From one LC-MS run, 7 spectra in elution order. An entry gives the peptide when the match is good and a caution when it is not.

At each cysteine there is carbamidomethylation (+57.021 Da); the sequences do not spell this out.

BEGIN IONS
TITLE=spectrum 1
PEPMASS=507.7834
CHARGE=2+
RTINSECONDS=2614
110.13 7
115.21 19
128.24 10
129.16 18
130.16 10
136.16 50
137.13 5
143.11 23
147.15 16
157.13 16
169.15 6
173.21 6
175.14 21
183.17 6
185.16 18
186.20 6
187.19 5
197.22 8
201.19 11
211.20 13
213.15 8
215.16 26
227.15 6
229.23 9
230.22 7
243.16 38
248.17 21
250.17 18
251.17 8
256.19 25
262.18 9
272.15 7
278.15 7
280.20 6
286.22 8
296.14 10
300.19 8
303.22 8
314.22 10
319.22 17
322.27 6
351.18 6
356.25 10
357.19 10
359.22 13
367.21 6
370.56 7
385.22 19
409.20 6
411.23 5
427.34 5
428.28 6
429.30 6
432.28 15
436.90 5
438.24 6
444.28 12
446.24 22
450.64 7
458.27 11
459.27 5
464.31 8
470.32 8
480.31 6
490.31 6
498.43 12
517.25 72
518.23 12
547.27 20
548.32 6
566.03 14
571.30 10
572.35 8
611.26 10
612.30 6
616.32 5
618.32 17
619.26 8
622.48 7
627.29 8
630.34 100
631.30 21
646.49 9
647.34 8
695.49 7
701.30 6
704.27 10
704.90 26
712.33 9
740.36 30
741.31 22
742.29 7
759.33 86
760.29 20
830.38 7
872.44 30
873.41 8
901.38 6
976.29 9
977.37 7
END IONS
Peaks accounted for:
175.14  y1
303.22  y2
446.24  y3
517.25  y4
630.34  y5
759.33  y6
872.44  y7
143.11  b2
256.19  b3
385.22  b4
712.33  b7
157.13  y1-H2O
286.22  y2-NH3
429.30  y3-NH3
367.21  b4-H2O
480.31  b5-H2O
470.32  a5
518.23  y4 13C
631.30  y5 13C
760.29  y6 13C
873.41  y7 13C
Shortlist:
1. AALELAE(me)QR (0.90)
Elemental formula: C43H75N13O15; Bonds covered: 7 of 8

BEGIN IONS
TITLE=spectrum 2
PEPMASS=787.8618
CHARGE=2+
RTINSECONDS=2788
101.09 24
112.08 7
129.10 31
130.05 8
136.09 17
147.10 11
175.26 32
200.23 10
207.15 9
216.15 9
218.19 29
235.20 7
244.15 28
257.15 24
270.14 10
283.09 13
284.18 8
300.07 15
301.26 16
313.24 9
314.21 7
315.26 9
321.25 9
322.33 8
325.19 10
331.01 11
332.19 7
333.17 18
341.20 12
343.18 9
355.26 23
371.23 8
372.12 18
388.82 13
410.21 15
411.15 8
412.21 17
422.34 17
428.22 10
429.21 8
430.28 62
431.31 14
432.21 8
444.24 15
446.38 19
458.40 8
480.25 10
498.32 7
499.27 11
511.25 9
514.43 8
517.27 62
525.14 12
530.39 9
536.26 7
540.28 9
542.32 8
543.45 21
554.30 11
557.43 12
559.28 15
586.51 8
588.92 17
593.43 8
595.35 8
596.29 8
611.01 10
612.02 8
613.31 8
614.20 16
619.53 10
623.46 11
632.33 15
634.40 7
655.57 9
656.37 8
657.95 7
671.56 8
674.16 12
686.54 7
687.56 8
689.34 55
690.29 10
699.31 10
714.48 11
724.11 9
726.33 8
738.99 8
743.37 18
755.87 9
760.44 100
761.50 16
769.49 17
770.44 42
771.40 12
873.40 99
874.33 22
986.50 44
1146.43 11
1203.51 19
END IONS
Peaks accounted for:
147.10  y1
218.19  y2
333.17  y3
430.28  y4
517.27  y5
632.33  y6
689.34  y7
760.44  y8
873.40  y9
986.50  y10
1146.43  y11
1203.51  y12
129.10  b2
257.15  b3
372.12  b4
429.21  b5
499.27  y5-H2O
743.37  y8-NH3
112.08  b2-NH3
101.09  a2
412.21  b5-NH3 or y4-H2O
431.31  y4 13C
690.29  y7 13C
761.50  y8 13C
874.33  y9 13C
Shortlist:
1. GAQN(deam)GCIIAGDSPDAK (0.98)
Elemental formula: C63H103N19O26S; Bonds covered: 14 of 15

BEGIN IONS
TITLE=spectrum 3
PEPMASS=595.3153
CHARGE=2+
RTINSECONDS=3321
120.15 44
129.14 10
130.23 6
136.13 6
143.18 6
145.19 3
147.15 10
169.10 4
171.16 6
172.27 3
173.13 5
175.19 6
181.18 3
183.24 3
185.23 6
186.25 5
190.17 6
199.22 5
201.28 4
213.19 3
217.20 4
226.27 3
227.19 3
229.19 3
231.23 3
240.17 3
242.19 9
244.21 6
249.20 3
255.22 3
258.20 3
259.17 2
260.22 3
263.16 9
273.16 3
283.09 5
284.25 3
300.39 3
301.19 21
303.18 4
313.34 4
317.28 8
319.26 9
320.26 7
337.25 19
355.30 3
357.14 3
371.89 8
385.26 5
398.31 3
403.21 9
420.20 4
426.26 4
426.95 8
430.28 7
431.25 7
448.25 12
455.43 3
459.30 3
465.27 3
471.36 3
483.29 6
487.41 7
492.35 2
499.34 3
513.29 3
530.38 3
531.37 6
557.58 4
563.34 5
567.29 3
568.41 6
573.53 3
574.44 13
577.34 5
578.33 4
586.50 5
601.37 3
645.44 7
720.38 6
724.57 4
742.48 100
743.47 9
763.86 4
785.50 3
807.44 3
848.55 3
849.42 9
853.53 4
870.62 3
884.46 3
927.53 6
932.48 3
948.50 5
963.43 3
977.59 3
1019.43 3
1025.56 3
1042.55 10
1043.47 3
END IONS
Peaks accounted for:
147.15  y1
260.22  y2
317.28  y3
487.41  y5
574.44  y6
645.44  y7
742.48  y8
870.62  y9
927.53  y10
1042.55  y11
263.16  b2
448.25  b4
129.14  y1-H2O
242.19  y2-H2O
853.53  y9-NH3
303.18  b3-NH3
420.20  a4
743.47  y8 13C
Shortlist:
1. FN(deam)GQPASGLGIK (0.99)
Elemental formula: C53H84N14O17; Bonds covered: 10 of 11

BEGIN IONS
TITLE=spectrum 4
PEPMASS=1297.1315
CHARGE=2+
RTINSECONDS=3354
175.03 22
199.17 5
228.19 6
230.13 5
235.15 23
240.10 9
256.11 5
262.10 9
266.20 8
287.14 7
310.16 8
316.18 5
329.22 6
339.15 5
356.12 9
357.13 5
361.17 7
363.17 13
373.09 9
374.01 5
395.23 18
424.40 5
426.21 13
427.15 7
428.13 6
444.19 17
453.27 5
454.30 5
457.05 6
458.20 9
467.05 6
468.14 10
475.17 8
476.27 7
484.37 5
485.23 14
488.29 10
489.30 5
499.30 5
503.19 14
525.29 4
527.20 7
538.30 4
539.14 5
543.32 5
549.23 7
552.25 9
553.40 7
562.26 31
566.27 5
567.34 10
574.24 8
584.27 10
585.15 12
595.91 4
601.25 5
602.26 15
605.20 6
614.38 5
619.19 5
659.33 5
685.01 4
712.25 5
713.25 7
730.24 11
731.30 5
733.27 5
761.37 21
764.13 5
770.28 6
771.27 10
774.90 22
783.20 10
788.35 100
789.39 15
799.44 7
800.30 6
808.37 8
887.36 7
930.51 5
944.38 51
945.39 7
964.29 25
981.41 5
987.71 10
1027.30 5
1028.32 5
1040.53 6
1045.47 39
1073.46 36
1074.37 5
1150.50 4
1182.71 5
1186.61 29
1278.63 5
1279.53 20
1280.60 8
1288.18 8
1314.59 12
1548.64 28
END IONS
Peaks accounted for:
175.03  y1
262.10  y2
361.17  y3
562.26  y5
788.35  y7
887.36  y8
944.38  y9
1073.46  y10
1186.61  y11
1314.59  y12
1548.64  y14
774.90  y14²⁺
1182.71  y22²⁺
230.13  b2
287.14  b3
503.19  b5
602.26  b6
730.24  b7
930.51  b9
1045.47  b10
1279.53  b12
458.20  y4-NH3
770.28  y7-H2O
771.27  y7-NH3
987.71  y18-H2O²⁺
356.12  b4-H2O
485.23  b5-H2O
584.27  b6-H2O
585.15  b6-NH3
712.25  b7-H2O
713.25  b7-NH3
799.44  b8-H2O
1027.30  b10-H2O
574.24  a6
475.17  y4 or a5
1288.18  precursor-H2O²⁺
731.30  b7 13C
945.39  y9 13C
1074.37  y10 13C
1280.60  b12 13C
Shortlist:
1. NN(deam)GSEVQSLDPHKIEGVPESNVSR (0.80)
2. N(deam)NGSEVQSLDPHKIEGVPESNVSR (0.20)
Localization is not certain.

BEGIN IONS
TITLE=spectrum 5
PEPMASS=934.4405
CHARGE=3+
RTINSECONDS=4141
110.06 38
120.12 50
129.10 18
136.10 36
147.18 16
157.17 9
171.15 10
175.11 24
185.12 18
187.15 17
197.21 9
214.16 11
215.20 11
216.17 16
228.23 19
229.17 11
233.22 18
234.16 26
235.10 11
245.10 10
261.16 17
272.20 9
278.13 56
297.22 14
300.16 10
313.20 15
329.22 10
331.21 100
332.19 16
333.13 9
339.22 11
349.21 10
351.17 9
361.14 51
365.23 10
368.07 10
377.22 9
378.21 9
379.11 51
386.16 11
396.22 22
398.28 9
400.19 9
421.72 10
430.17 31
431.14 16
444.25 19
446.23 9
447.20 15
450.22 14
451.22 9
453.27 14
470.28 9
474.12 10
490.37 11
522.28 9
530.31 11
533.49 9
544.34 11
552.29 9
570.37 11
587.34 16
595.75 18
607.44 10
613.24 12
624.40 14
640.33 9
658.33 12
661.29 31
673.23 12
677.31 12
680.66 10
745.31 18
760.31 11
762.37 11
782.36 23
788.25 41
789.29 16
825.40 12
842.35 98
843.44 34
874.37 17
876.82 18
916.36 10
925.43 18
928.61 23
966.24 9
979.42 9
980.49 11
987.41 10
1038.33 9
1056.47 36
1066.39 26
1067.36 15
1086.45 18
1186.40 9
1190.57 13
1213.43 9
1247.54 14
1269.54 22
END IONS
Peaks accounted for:
175.11  y1
450.22  y4
587.34  y5
658.33  y6
745.31  y7
842.35  y8
421.72  y8²⁺
979.42  y9
490.37  y9²⁺
1190.57  y11
1247.54  y12
624.40  y12²⁺
214.16  b2
430.17  b4
673.23  b6
788.25  b7
1066.39  b9
1213.43  b10
607.44  b10²⁺
640.33  y6-H2O
825.40  y8-NH3
129.10  a1
760.31  a7
110.06  H immonium
120.12  F immonium
789.29  b7 13C
843.44  y8 13C
1067.36  b9 13C
Shortlist:
1. RGTDNEDFMFLNLGPNHPSAHGAFR picked at isotope +1 (0.95)
Elemental formula: C122H178N38O37S; Bonds covered: 15 of 24

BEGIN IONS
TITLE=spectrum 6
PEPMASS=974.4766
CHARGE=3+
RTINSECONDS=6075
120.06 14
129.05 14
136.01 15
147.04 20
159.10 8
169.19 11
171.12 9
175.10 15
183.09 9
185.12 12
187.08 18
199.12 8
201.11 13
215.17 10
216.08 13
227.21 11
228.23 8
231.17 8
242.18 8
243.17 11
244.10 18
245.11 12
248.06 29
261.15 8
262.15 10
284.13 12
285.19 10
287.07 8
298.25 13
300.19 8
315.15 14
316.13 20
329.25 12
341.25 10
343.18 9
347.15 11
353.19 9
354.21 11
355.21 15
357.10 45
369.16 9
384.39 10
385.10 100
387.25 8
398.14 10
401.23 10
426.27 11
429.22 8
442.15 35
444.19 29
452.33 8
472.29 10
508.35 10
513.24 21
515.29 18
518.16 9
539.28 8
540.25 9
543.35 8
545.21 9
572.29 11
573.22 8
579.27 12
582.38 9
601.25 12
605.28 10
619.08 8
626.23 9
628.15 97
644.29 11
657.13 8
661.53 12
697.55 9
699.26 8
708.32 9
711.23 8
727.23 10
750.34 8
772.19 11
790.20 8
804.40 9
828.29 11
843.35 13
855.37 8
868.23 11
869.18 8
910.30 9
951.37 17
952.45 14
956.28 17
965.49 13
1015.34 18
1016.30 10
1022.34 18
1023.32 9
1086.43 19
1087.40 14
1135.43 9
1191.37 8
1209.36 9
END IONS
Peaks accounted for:
175.10  y1
262.15  y2
579.27  y5
708.32  y6
1015.34  y8
1086.43  y9
187.08  b2
316.13  b3
661.53  b12²⁺
804.40  b15²⁺
244.10  y2-H2O
518.16  b5-H2O
539.28  b10-H2O²⁺
159.10  a2
120.06  F immonium
136.01  Y immonium
1016.30  y8 13C
1087.40  y9 13C
Shortlist:
1. EGEGYTTDKNLLASQLLAFCEGM(ox)LSR picked at isotope +2 (0.75)
2. EGEGYTTDKN(deam)LLASQLLAFCEGM(ox)LSR picked at isotope +1 (0.15)
A deamidated peptide is hard to tell from a heavier isotope of the unmodified one.

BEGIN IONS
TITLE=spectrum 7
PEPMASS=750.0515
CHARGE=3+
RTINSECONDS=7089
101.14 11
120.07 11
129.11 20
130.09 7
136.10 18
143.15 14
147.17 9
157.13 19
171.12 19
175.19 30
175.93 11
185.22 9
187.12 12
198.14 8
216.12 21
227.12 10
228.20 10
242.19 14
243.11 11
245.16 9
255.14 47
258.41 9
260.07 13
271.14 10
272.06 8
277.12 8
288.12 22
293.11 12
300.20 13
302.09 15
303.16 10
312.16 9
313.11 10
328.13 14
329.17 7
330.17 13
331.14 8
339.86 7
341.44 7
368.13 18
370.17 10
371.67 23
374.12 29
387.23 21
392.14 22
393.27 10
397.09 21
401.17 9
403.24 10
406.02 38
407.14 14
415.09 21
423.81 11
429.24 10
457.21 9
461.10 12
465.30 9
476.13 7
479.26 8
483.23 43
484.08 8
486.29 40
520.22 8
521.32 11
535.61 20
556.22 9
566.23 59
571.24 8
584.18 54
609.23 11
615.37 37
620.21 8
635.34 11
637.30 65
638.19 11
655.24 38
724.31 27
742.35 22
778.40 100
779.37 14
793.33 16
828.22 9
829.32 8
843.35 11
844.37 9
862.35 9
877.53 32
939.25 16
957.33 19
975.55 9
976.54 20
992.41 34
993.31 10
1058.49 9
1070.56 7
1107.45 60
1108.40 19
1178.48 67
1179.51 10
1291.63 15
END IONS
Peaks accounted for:
175.19  y1
288.12  y2
387.23  y3
486.29  y4
615.37  y5
778.40  y6
877.53  y7
992.41  y8
1107.45  y9
1178.48  y10
1291.63  y11
255.14  b2
368.13  b3
483.23  b4
584.18  b5
655.24  b6
742.35  b7
829.32  b8
957.33  b9
1070.56  b10
571.24  b11²⁺
271.14  y2-NH3
370.17  y3-NH3
566.23  b5-H2O
724.31  b7-H2O
227.12  a2
556.22  a5
637.30  b6-H2O or y11-H2O²⁺
136.10  Y immonium
484.08  b4 13C
779.37  y6 13C
993.31  y8 13C
1108.40  y9 13C
1179.51  y10 13C
Shortlist:
1. (+26)-LDLDTASSQLADDVYEVVLR (0.85)
Bonds covered: 18 of 19

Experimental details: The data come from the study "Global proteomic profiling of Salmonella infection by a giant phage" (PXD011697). The origin of the sample is Salmonella phage SPN3US. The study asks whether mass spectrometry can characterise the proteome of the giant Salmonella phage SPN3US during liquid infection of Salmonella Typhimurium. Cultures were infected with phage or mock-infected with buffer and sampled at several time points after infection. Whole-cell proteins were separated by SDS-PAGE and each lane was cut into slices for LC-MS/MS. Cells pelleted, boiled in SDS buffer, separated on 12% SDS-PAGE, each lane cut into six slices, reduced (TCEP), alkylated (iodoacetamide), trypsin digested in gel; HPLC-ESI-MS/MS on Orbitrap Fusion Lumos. Sample details: material: cells; medium: M9CA medium with glucose. The digesting enzyme was trypsin. MS instrument: Orbitrap Fusion Lumos. The fragment scans are low resolution (about ±0.5 m/z).